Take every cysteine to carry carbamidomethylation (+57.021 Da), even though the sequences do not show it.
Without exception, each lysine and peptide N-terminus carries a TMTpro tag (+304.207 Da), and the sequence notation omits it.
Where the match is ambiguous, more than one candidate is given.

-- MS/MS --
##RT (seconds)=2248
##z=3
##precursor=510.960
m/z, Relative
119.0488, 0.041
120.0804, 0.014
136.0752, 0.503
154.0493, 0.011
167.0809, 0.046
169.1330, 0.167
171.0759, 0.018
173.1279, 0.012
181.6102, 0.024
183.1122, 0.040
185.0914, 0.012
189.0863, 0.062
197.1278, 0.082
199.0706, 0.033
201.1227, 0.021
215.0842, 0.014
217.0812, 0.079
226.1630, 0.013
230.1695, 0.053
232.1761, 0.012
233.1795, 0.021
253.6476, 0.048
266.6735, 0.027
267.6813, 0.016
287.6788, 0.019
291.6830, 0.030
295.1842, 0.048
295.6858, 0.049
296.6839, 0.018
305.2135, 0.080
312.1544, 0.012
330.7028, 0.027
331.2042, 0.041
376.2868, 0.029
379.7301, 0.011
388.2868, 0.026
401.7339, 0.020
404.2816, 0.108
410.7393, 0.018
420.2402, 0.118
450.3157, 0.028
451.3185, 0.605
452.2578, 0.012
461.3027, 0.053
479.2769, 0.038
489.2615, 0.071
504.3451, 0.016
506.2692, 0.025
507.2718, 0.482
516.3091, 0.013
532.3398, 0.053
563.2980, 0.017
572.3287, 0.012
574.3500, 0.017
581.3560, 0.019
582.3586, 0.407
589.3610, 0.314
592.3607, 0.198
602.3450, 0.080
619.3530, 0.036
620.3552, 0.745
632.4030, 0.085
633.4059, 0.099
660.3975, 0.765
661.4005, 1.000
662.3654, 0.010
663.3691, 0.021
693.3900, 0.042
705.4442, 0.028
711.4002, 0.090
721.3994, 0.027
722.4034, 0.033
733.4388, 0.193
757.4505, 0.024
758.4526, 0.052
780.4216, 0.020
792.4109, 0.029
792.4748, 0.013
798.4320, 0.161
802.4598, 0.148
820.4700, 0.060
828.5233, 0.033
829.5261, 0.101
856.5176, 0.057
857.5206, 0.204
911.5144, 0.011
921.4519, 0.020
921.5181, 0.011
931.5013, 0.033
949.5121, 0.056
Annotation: 451.3185: y1 +K, 226.1630: y1^2, 582.3586: y2 +M, 291.6830: y2^2, 711.4002: y3 +E, 798.4320: y4 +S, 911.5144: y5 +L, 420.2402: b1 +D, 507.2718: b2 +S, 620.3552: b3 +I, 733.4388: b4 +L, 820.4700: b5 +S, 949.5121: b6 +E, 693.3900: y3-H2O, 780.4216: y4-H2O, 489.2615: b2-H2O, 602.3450: b3-H2O, 802.4598: b5-H2O, 931.5013: b6-H2O, 479.2769: a2, 592.3607: a3, 705.4442: a4, 792.4748: a5, 921.5181: a6, 173.1279: internal SI-CO, 183.1122: internal SI-H2O, 189.0863: internal SE-CO, 199.0706: internal SE-H2O, 201.1227: internal SI, 217.0812: internal SE, 305.2135: tag ion
Candidates, best first:
1) DSILSEMK - 99%
PTMs: only the fixed ones; Calculated mass: 1529.8620 Da; Backbone bonds with an ion: 7 of 7; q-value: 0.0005; From protein: Structural maintenance of chromosomes protein 3 (SMC3, Q9UQE7); Residues: 733-740; Species: Homo sapiens; Neutral mass: 1529.858 Da; Residues the ladder does not order: none

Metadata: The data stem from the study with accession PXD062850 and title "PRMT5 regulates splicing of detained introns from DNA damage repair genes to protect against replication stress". The sample was prepared from Homo sapiens. The study asks why Merkel cell carcinoma cells are sensitive to PRMT5 inhibition. Cells were treated with a PRMT5 inhibitor for 4, 8 or 12 days and profiled by multiplexed TMT proteomics, alongside CRISPR screening and transcriptome analysis of detained intron splicing. Sample details: material: Merkel cell carcinoma cells. Protein cleavage by trypsin. Spectra were acquired by HCD fragmentation; the instrument was Orbitrap Eclipse.